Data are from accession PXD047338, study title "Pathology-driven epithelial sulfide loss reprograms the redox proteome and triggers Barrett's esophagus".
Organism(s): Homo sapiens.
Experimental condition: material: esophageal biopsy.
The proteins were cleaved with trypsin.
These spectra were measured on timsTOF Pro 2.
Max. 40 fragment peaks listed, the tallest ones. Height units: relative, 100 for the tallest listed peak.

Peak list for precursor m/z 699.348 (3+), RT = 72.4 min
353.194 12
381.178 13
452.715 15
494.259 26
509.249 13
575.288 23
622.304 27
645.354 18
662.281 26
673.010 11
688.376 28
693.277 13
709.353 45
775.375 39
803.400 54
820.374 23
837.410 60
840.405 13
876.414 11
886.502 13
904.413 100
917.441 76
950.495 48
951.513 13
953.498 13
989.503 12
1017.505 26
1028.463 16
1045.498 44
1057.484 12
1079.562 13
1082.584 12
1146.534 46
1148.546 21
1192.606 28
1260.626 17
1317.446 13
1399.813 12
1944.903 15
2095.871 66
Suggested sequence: RTM[Oxidation]QELEIELQSQLSM[Oxidation]K
Match probability: 99%
Molecular formula: C86H150N24O32S2; Monoisotopic mass: 2095.0289 Da; Matched intensity: 52%; Bonds covered: 9 of 16; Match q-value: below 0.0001; Source protein: Keratin, type I cytoskeletal 15 (KRT15, P19012); Protein's organism: Homo sapiens; Measured neutral mass: 2095.022 Da; Stretches of unproven order: R1-E5, S12-Q13, S15-K17
Assignments: 381.178 = y3 | 494.259 = y4 | 709.353 = y6 | 837.410 = y7 | 950.495 = y8 | 1192.606 = y10 | 662.281 = b5 | 775.375 = b6 | 904.413 = b7 | 452.715 = b7++ | 1017.505 = b8 | 509.249 = b8++ | 1146.534 = b9 | 645.354 = y6-CH4SO | 820.374 = y7-NH3 | 953.498 = b8-CH4SO | 876.414 = a7 | 989.503 = a8